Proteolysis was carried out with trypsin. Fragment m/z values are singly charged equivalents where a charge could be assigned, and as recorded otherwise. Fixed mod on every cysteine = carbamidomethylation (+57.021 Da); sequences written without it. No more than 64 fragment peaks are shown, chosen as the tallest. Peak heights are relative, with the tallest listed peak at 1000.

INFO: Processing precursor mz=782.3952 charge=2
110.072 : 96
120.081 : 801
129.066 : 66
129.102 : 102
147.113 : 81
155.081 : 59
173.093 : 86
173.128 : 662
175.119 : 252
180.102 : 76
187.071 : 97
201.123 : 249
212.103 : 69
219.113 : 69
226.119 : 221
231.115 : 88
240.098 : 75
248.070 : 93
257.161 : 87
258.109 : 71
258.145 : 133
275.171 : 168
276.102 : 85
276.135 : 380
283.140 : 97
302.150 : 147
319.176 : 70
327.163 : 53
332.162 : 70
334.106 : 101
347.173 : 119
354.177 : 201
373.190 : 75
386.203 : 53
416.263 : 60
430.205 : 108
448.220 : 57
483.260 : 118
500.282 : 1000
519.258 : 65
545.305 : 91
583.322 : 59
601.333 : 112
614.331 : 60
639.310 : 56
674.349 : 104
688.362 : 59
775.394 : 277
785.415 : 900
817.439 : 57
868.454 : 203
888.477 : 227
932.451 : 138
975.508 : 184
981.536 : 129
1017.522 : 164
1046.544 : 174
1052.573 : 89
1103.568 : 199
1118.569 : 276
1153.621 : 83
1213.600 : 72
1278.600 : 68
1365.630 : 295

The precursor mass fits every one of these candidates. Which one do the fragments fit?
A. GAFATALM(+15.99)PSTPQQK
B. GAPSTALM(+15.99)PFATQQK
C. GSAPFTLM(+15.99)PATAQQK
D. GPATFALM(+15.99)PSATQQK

A.

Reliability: 0.99
What each peak is:
ion	m/z
y1	147.113
y2	275.171
y4	500.282
y5	601.333
y6	688.362
y7	785.415
y8	932.451
b2	129.066
b3	276.135
b4	347.173
b5	448.220
b6	519.258
y1-H2O	129.102
y2-H2O	257.161
y2-NH3	258.145
y3-NH3	386.203
y4-NH3	483.260
y5-H2O	583.322
y8-CH4SO	868.454
y9-CH4SO	981.536
y10-CH4SO	1052.573
y11-CH4SO	1153.621
b5-H2O	430.205
b7-H2O	614.331
a4	319.176
int AT-H2O	155.081
int AT	173.093
int AF	219.113
int PQ	226.119
int ALM(+15.99)	332.162
int PQQ	354.177
int PSTPQQ	639.310
F immonium	120.081